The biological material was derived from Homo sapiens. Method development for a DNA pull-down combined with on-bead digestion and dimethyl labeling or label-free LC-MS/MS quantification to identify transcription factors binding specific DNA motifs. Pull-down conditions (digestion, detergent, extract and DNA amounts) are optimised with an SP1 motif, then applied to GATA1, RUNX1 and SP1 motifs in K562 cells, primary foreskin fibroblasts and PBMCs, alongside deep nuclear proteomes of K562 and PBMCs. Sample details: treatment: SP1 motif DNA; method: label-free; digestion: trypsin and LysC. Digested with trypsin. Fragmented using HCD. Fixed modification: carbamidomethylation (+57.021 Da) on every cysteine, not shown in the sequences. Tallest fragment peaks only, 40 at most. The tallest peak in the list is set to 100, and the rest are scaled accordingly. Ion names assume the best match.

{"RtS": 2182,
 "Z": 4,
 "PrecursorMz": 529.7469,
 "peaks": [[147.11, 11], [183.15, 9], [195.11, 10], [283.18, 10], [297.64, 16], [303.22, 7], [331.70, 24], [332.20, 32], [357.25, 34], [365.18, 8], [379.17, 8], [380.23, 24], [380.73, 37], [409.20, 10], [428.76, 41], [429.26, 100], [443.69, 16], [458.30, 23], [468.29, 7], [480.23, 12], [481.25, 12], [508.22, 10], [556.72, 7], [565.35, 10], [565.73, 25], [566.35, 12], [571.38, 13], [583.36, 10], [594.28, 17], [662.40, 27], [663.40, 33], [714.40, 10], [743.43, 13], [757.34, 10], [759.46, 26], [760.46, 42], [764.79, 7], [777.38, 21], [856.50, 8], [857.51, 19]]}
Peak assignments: {"y1 +K": 147.11, "y3 +PI": 357.25, "y4 +T": 458.30, "y5 +I": 571.38, "y7 +GD": 743.43, "b3 +RDH": 409.20, "b4 +A": 480.23, "b5 +N": 594.28, "b5^2+": 297.64, "b6 +Y": 757.34, "b6^2+": 379.17, "b7^2+ +E": 443.69, "b8^2+ +E": 508.22, "b9^2+ +D": 565.73, "b9-H2O^2+": 556.72, "b13-NH3^2+": 764.79}
Call: RDHANYEEDENGDITPIK
Confidence: confident
Monoisotopic mass: 2114.9505 Da; Matched intensity: 30%; Backbone bonds with an ion: 12 of 17; Protein match: M-phase phosphoprotein 6 (MPHOSPH6, Q99547); Organism: Homo sapiens; Observed mass: 2114.958 Da